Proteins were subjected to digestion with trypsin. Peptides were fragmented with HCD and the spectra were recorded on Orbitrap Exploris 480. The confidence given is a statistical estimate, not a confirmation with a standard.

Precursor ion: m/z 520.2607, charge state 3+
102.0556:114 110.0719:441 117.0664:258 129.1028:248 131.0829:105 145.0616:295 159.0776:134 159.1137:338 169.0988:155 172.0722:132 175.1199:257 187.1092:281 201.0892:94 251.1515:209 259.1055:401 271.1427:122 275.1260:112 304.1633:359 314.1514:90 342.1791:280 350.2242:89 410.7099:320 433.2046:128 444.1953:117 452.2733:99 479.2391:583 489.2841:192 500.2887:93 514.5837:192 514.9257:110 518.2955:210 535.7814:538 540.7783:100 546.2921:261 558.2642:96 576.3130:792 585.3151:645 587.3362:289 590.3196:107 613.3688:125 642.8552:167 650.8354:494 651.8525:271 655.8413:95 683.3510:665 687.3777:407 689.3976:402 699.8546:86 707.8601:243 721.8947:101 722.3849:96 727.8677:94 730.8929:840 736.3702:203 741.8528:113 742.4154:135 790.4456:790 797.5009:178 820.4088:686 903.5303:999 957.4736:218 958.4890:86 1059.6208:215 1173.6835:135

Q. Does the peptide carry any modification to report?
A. No, nothing to report.

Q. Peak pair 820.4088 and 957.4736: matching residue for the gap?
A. Difference 137.0648, in line with histidine (H) (residue mass 137.0589).

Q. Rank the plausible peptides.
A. SGNMVLHHHLEER (confidence 0.99)

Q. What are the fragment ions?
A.
| m/z | ion |
|---|---|
| 175.1199 | y1 |
| 304.1633 | y2 |
| 433.2046 | y3 |
| 546.2921 | y4 |
| 683.3510 | y5 |
| 342.1791 | y5²⁺ |
| 820.4088 | y6 |
| 410.7099 | y6²⁺ |
| 957.4736 | y7 |
| 479.2391 | y7²⁺ |
| 535.7814 | y8²⁺ |
| 585.3151 | y9²⁺ |
| 650.8354 | y10²⁺ |
| 707.8601 | y11²⁺ |
| 736.3702 | y12²⁺ |
| 145.0616 | b2 |
| 259.1055 | b3 |
| 576.3130 | y9-H2O²⁺ |
| 117.0664 | a2 |
| 514.5837 | parent-NH3³⁺ |
| 172.0722 | internal GN |
| 251.1515 | internal LH |
| 275.1260 | internal HH |
| 102.0556 | E immonium |
| 110.0719 | H immonium |

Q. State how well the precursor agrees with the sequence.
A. Since the calculated m/z is 520.2563, the error works out to +8.5 ppm.

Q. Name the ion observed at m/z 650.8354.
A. The signal at m/z 650.8354 is annotated y10²⁺: the last 10 residues (MVLHHHLEER), charge 2+.